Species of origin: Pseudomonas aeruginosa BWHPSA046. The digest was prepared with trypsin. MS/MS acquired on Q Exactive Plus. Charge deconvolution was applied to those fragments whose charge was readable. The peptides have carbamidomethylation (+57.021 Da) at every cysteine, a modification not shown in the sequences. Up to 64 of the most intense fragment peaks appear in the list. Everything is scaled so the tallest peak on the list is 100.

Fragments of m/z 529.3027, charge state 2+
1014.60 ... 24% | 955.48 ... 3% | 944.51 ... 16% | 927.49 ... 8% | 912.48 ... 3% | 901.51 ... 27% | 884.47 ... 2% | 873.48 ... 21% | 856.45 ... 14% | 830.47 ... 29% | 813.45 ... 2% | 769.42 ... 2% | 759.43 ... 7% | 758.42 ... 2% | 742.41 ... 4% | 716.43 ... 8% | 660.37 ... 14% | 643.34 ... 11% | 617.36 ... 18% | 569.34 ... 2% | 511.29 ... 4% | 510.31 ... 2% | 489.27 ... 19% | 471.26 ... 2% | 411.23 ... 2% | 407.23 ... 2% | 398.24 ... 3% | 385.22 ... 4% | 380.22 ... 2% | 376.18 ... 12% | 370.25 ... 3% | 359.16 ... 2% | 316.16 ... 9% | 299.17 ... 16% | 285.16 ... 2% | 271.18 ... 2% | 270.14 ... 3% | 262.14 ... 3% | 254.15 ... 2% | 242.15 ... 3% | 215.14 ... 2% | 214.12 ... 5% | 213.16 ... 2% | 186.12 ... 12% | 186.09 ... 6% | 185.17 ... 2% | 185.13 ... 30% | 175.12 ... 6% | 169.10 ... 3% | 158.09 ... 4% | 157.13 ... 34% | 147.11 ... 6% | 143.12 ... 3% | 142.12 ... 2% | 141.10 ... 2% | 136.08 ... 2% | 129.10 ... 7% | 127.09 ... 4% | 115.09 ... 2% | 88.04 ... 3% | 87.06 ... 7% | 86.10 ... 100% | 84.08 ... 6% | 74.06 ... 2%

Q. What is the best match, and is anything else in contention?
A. IANVK(+43.01)INDK, probability 90%

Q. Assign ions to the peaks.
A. 147.11 (y1), 262.14 (y2), 376.18 (y3), 489.27 (y4), 660.37 (y5), 759.43 (y6), 380.22 (y6(2+)), 873.48 (y7), 944.51 (y8), 185.13 (b2), 299.17 (b3), 398.24 (b4), 569.34 (b5), 129.10 (y1-18), 359.16 (y3-17), 471.26 (y4-18), 643.34 (y5-17), 742.41 (y6-17), 856.45 (y7-17), 927.49 (y8-17), 157.13 (a2), 271.18 (a3), 370.25 (a4), 158.09 (internal-AN-28), 186.09 (internal-AN), 186.12 (internal-NV-28), 214.12 (internal-NV), 285.16 (internal-ANV), 385.22 (internal-NVK(+43.01)), 84.08 (imm K-17), 86.10 (imm L/I), 87.06 (imm N), 88.04 (imm D)

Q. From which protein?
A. Succinate dehydrogenase flavoprotein subunit (sdhA_2, A0A072ZTW0), residues 496 to 504; the same sequence is also encoded elsewhere (other genes: 1).